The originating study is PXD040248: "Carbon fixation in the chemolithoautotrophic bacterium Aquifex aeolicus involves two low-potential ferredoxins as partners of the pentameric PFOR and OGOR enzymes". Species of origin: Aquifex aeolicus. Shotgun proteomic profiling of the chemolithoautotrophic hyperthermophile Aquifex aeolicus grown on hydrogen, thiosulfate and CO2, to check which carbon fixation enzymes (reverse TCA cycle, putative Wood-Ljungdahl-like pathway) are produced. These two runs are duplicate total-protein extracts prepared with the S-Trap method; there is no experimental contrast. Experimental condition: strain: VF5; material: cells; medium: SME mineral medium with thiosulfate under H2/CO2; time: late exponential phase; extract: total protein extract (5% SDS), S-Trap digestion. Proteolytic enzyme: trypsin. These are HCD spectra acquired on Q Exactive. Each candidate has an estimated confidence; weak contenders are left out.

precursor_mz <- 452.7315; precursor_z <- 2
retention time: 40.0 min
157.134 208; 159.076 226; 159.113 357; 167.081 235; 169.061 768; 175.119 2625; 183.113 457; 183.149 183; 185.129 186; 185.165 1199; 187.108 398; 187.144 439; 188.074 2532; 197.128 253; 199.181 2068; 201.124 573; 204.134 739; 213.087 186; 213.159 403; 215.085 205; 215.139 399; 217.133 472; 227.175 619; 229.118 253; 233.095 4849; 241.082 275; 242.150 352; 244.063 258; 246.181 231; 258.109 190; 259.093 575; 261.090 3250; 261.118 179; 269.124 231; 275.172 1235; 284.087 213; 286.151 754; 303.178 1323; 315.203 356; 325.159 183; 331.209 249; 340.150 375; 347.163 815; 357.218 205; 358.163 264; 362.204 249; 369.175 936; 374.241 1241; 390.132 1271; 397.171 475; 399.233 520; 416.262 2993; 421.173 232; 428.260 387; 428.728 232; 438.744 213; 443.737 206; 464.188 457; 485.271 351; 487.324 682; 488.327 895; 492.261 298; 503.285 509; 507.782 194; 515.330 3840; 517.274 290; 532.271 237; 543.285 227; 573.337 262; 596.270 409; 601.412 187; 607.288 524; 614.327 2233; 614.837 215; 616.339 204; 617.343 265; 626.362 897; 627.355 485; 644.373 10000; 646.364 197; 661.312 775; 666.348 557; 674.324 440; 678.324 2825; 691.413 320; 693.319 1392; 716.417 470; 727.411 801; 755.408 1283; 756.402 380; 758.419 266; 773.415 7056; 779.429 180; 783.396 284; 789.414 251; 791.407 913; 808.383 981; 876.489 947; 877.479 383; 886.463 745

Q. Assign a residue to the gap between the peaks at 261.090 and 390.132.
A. The difference is 129.042, which corresponds to glutamate (E), residue mass 129.043.

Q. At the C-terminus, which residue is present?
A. Arginine, written R.

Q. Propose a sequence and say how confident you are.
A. MEEVLQR (0.99)

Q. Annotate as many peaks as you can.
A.
175.119,y1
185.165,int. VL-CO
201.124,int. EV-CO
213.159,int. VL
229.118,int. EV
233.095,a2
241.082,int. EE-H2O
242.150,int. LQ
259.093,int. EE
261.090,b2
286.151,y2-NH3
303.178,y2
340.150,int. EEV-H2O
358.163,int. EEV
390.132,b3
399.233,y3-NH3
416.262,y3
515.330,y4
626.362,y5-H2O
644.373,y5
755.408,y6-H2O
773.415,y6

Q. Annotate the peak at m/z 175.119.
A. The ion y1 accounts for m/z 175.119: the last residue (R), charge 1+.

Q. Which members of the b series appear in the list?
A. b2 and b3.

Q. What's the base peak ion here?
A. At m/z 644.373 the ion is y5, which denotes the last 5 residues (EVLQR), charge 1+.

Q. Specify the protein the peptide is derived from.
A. Large ribosomal subunit protein uL1 (rplA, O67759), residues 33 to 39.